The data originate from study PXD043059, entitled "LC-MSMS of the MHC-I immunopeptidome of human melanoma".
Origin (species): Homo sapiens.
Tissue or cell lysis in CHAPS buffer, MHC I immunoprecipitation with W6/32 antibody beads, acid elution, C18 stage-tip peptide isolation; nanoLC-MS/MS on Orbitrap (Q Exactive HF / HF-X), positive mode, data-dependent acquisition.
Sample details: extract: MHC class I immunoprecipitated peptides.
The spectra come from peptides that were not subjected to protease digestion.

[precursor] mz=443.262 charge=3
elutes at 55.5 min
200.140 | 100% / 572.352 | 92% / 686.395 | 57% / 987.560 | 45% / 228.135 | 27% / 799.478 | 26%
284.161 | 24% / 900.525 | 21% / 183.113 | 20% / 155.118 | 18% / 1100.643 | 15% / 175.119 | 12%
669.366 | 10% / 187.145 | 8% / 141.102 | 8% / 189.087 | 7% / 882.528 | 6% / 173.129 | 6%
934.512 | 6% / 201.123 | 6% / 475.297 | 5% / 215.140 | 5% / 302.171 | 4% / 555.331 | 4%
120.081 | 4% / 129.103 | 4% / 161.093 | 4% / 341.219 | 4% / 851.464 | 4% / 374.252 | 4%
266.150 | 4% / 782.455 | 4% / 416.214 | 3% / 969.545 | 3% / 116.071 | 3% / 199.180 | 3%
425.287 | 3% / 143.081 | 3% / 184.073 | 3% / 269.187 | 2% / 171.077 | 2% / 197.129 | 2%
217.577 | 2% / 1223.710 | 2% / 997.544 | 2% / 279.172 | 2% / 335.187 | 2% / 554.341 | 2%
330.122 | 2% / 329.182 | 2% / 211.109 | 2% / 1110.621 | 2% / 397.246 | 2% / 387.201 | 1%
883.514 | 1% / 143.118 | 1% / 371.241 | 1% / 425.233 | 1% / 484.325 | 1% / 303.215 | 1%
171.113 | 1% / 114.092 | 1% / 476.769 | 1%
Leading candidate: NIISTLNPTAKR
Reliability: high, 99%
Not ruled out: nothing close
Elemental formula: C57H102N18O18
Calculated mass: 1326.7619 Da
Share of listed intensity explained: 85%
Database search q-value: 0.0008
Residues whose order the peaks leave open: N1-I2
Annotated peaks: 161.09 is int. ST-28; 171.08 is int. ST-18; 173.13 is int. IS-28; 175.12 is y1; 183.11 is int. IS-18; 187.15 is int. TL-28; 189.09 is int. ST; 197.13 is int. TL-18; 200.14 is a2; 201.12 is int. IS; 211.11 is b2-17; 215.14 is int. TL; 228.14 is b2; 284.16 is int. IST-18; 302.17 is int. IST; 303.22 is y2; 329.18 is int. TLN; 335.19 is y6-17^2; 341.22 is b3; 374.25 is y3; 416.21 is int. STLN; 475.30 is y4; 554.34 is y5-18; 555.33 is y5-17; 572.35 is y5; 669.37 is y6-17; 686.40 is y6; 782.46 is y7-17; 799.48 is y7; 900.53 is y8; 969.55 is y9-18; 987.56 is y9; 1100.64 is y10